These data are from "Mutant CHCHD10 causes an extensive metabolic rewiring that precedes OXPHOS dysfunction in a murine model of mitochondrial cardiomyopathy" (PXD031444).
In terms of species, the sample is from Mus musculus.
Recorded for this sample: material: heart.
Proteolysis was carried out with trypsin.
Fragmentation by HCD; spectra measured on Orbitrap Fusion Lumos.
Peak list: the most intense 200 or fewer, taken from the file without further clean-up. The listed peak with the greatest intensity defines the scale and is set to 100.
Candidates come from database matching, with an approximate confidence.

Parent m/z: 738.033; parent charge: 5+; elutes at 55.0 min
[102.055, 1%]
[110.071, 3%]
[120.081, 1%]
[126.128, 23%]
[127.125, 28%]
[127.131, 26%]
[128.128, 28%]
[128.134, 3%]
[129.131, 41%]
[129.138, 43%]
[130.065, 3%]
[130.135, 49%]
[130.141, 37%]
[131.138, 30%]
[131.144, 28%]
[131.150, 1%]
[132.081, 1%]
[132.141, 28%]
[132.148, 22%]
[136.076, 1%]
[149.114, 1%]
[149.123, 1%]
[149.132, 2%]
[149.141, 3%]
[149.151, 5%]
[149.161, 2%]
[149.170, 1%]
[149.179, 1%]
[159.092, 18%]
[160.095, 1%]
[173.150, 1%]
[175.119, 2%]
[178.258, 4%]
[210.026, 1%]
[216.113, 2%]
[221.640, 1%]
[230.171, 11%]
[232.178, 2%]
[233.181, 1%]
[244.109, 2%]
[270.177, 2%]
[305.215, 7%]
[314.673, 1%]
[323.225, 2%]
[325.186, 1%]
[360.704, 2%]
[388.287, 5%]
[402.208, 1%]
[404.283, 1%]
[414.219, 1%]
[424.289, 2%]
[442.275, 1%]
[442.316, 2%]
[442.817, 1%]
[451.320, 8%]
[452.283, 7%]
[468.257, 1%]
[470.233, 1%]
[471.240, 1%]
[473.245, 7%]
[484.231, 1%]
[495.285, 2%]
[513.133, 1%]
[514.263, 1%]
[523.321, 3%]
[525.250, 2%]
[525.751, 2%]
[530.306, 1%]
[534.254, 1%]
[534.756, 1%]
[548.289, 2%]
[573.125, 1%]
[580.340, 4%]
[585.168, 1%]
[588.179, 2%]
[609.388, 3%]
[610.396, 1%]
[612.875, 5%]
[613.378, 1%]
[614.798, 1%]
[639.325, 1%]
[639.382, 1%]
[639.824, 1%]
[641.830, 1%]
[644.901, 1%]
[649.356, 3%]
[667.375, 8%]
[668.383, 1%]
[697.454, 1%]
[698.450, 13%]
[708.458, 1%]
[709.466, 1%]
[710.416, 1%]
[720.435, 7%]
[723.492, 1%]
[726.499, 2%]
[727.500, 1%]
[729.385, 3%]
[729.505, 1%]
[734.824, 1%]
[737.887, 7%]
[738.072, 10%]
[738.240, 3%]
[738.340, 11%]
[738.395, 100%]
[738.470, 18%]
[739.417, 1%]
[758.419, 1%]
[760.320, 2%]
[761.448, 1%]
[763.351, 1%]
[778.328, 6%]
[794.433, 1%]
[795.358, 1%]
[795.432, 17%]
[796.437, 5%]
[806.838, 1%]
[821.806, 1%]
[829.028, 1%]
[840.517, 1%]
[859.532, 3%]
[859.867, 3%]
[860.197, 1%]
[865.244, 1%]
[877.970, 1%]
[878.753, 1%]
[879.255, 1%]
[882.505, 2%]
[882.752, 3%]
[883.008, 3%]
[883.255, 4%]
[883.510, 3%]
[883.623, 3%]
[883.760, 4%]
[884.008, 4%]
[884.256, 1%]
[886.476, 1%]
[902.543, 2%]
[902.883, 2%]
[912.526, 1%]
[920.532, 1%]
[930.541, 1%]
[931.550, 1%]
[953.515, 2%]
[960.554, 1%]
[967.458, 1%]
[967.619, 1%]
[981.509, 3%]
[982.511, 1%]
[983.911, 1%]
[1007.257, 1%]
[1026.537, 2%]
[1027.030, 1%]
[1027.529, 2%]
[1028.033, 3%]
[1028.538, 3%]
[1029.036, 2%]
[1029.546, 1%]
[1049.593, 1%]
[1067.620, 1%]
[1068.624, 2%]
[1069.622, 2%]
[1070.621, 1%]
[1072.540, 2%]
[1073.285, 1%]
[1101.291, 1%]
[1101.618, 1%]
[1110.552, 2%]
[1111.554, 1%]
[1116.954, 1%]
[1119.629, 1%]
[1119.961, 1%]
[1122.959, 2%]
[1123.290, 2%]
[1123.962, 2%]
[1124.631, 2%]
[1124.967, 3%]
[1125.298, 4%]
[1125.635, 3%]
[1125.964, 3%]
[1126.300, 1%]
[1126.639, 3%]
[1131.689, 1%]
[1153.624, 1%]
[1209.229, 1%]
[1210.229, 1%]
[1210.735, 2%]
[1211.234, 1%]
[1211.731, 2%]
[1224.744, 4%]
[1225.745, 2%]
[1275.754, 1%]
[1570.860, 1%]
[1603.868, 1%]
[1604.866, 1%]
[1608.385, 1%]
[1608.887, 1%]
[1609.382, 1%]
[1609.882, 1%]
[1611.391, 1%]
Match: [TMTpro]-FAGSAGWEGTESLK[TMTpro]K[TMTpro]PEDK[TMTpro]K[TMTpro]
Probability correct: 99%
Mods: a TMTpro tag on the N-terminus, a TMTpro tag on K14, a TMTpro tag on K15, a TMTpro tag on K19 and a TMTpro tag on K20 | Elemental formula: C136[13C]35H274N30[15N]10O47 | Matched intensity: 55% | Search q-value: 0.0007 | Observed mass: 3685.129 Da | Order taken from the database: A5-G6, E11-K14, P16-D18
Assigned peaks:
| m/z | ion |
|---|---|
| 102.055 | imm. E |
| 120.081 | imm. F |
| 126.128 | tag reporter |
| 127.125 | tag reporter |
| 127.131 | tag reporter |
| 128.128 | tag reporter |
| 128.134 | tag reporter |
| 129.131 | tag reporter |
| 129.138 | tag reporter |
| 130.135 | tag reporter |
| 130.141 | tag reporter |
| 131.138 | tag reporter |
| 131.144 | tag reporter |
| 131.150 | tag reporter |
| 132.141 | tag reporter |
| 132.148 | tag reporter |
| 159.092 | imm. W |
| 160.095 | imm. W iso1 |
| 305.215 | cleaved tag |
| 424.289 | a1 |
| 442.316 | y2(2+) |
| 442.817 | y2(2+) iso1 |
| 451.320 | y1 |
| 452.283 | b1 |
| 523.321 | b2 |
| 580.340 | b3 |
| 612.875 | y5(2+) |
| 613.378 | y5(2+) iso1 |
| 639.382 | a4 |
| 667.375 | b4 |
| 668.383 | b4 iso1 |
| 795.432 | b6 |
| 796.437 | b6 iso1 |
| 806.838 | y10(3+) |
| 829.028 | y6(2+) |
| 840.517 | y11(3+) |
| 859.532 | y12(3+) |
| 859.867 | y12(3+) iso1 |
| 860.197 | y12(3+) iso2 |
| 883.623 | y2 |
| 902.543 | y13(3+) |
| 902.883 | y13(3+) iso1 |
| 953.515 | a7 |
| 981.509 | b7 |
| 982.511 | b7 iso1 |
| 1007.257 | y16(3+) |
| 1110.552 | b8 |
| 1111.554 | b8 iso1 |
| 1224.744 | y5 |
| 1225.745 | y5 iso1 |